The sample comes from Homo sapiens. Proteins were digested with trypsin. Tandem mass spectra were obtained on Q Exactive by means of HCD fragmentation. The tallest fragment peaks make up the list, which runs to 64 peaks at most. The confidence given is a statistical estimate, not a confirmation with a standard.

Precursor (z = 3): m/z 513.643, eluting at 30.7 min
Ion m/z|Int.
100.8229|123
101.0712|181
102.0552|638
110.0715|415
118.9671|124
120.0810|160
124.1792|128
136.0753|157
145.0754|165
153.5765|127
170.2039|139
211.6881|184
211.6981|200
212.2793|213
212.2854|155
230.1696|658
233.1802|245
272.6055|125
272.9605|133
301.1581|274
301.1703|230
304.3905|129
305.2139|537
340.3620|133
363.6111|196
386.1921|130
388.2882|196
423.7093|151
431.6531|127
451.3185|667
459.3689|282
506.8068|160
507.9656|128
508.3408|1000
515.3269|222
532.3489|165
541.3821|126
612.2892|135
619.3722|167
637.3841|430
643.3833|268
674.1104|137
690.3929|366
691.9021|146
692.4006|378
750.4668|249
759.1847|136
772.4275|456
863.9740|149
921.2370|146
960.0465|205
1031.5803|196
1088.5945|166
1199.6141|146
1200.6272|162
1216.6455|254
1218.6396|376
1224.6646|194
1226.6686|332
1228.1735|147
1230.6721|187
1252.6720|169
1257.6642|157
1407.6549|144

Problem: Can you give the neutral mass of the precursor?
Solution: Evaluating 3 × (m/z − 1.00728) gives 1537.907 Da.

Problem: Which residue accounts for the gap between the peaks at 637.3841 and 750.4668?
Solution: Subtraction gives 113.0827, which matches the residue mass of leucine or isoleucine (L/I) (113.0841).

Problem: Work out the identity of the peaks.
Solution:
* 101.0712 = Imm-Q
* 102.0552 = Imm-E
* 305.2139 = tag ion
* 451.3185 = y1
* 507.9656 = precursor-NH3+++
* 508.3408 = y2
* 515.3269 = b2-NH3
* 532.3489 = b2
* 619.3722 = y3-H2O
* 637.3841 = y3
* 643.3833 = b3-NH3
* 750.4668 = y4
* 772.4275 = b4-NH3
* 1031.5803 = b6
* 1088.5945 = b7

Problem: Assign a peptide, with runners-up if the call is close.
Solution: [+304.2071]-RAQELEGK[+304.2071]
Confidence: very strong

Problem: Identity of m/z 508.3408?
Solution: m/z 508.3408 is identified as y2, representing the last 2 residues (GK), charge 1+.

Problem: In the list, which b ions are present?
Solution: b2, b6 and b7.